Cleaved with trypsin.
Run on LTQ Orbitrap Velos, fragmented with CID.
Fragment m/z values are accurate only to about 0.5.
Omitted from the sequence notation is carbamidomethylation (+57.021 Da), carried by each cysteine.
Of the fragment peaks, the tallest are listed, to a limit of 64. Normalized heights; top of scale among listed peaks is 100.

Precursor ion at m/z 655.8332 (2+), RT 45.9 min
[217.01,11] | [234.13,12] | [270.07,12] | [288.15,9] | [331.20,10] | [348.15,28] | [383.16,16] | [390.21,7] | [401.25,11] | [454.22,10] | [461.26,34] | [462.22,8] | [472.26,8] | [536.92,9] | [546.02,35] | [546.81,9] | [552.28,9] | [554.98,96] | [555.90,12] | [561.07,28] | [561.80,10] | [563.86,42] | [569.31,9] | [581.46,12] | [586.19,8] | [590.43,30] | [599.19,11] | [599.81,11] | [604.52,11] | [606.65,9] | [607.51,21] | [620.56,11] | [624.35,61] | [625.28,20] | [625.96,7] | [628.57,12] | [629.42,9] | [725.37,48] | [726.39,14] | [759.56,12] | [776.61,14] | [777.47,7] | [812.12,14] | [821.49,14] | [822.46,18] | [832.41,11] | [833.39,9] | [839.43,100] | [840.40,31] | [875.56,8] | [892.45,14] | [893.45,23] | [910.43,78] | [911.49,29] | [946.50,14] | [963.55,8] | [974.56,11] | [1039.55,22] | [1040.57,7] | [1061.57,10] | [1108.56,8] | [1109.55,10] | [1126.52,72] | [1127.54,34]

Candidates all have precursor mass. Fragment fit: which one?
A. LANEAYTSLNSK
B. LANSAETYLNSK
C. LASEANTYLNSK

Choice C, LASEANTYLNSK. Totals of matched b and y ions: 8 for A, 10 for B and 15 for C.

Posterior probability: 99%
Assignments:
y7	839.43
y8	910.43
y10	1126.52
y5	624.35
y6	725.37
y10^2+	563.86
y10 iso1	1127.54
y4	461.26
y7 iso1	840.40
y8 iso1	911.49
y3	348.15
y8-NH3	893.45
y9	1039.55
y5 iso1	625.28
b4-H2O	383.16
y6 iso1	726.39
y8-H2O	892.45
b9-NH3	946.50
y2	234.13
b4	401.25
b8-H2O	832.41
b5-H2O	454.22
y10-NH3	1109.55
b6-NH3	569.31
y10-H2O	1108.56
b9	963.55
y4 iso1	462.22
b6	586.19
b5	472.26
y9 iso1	1040.57